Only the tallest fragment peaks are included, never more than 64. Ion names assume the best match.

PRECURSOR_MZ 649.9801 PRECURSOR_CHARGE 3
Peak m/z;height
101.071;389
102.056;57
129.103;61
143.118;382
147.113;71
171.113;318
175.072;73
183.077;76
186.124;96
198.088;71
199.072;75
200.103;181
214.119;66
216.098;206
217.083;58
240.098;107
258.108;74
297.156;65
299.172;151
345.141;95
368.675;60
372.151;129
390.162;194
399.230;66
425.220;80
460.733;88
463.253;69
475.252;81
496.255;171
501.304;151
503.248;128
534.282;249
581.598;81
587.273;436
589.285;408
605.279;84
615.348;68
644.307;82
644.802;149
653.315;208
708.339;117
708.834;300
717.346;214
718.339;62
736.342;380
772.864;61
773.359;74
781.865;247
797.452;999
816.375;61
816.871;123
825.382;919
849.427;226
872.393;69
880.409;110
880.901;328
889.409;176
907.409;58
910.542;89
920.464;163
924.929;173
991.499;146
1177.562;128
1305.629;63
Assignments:
y1	147.113
y4	534.282
y6	736.342
y6(2+)	368.675
y7	849.427
y7(2+)	425.220
y8	920.464
y8(2+)	460.733
y9	991.499
y9(2+)	496.255
y11	1177.562
y11(2+)	589.285
y12	1305.629
y12(2+)	653.315
y13(2+)	717.346
y14(2+)	781.865
y15(2+)	825.382
y16(2+)	889.409
y17(2+)	924.929
b2	171.113
b3	299.172
y1-H2O	129.103
y12-NH3(2+)	644.802
y13-H2O(2+)	708.339
y13-NH3(2+)	708.834
y14-H2O(2+)	772.864
y14-NH3(2+)	773.359
y15-H2O(2+)	816.375
y15-NH3(2+)	816.871
y16-H2O(2+)	880.409
y16-NH3(2+)	880.901
a2	143.118
prec-NH3(3+)	644.307
int QS-H2O	198.088
int SE-H2O	199.072
int AQ	200.103
int QS	216.098
int SE	217.083
int EQ-H2O	240.098
int EQ	258.108
int QSE	345.141
imm Q	101.071
imm E	102.056
Proposed peptide: VAQSEQQGEAALSDARC(+57.02)K
Estimated probability: 99%
Modifications: carbamidomethylation on C17 | Precursor error: +3.5 ppm | Bond coverage: 13 of 17 | Measured neutral mass: 1946.918 Da | Order not shown by the fragments: G8-E9, S13-D14, A15-C17

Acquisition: The biological source of the sample is Homo sapiens. The sample: material: colorectal tissue, microdissected cells (FFPE); clinical group: cancer. Peptide fragmentation: HCD.